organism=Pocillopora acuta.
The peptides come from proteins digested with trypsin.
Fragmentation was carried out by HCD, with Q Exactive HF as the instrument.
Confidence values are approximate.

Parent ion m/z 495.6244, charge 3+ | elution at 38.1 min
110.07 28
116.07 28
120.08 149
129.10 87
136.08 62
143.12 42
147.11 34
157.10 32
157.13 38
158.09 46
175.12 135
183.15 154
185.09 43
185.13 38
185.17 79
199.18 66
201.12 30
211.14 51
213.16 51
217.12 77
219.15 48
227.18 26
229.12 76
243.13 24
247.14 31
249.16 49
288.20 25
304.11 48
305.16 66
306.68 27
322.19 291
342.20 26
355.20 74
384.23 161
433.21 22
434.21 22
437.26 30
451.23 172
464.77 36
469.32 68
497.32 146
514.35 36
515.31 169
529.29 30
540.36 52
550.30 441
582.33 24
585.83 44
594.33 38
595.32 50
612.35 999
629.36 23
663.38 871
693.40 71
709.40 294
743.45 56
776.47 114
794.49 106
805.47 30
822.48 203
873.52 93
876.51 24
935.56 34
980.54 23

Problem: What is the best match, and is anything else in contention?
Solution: RVGAIDPILVEFR (0.99)

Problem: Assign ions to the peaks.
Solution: y(1) at 175.12; y(2) at 322.19; y(3) at 451.23; y(4) at 550.30; y(5) at 663.38; y(6) at 776.47; y(7) at 873.52; y(7)^2 at 437.26; b(4) at 384.23; b(5) at 497.32; b(5)^2 at 249.16; b(6) at 612.35; b(6)^2 at 306.68; b(7) at 709.40; b(7)^2 at 355.20; b(8) at 822.48; y(1)-NH3 at 158.09; y(2)-NH3 at 305.16; y(3)-H2O at 433.21; b(2)-NH3^2 at 120.08; b(6)-H2O at 594.33; b(6)-NH3 at 595.32; a(5) at 469.32; a(8) at 794.49; internal-VG-CO at 129.10; internal-VG at 157.10; internal-AI-CO at 157.13; internal-PI-CO at 183.15; internal-AI at 185.13; internal-LV-CO at 185.17; internal-IL-CO at 199.18; internal-ID-CO at 201.12; internal-PI at 211.14; internal-LV at 213.16; internal-IL at 227.18; internal-ID at 229.12; internal-LVE at 342.20

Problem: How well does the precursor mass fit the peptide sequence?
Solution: Theory gives m/z 495.6243; the error is then +0.2 ppm.

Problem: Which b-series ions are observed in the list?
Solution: b4, b5, b6, b7 and b8.

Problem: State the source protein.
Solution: Uncharacterized protein (PMEA_00018362, A0AAU9X6Q8, Pocillopora meandrina), residues 567 to 579.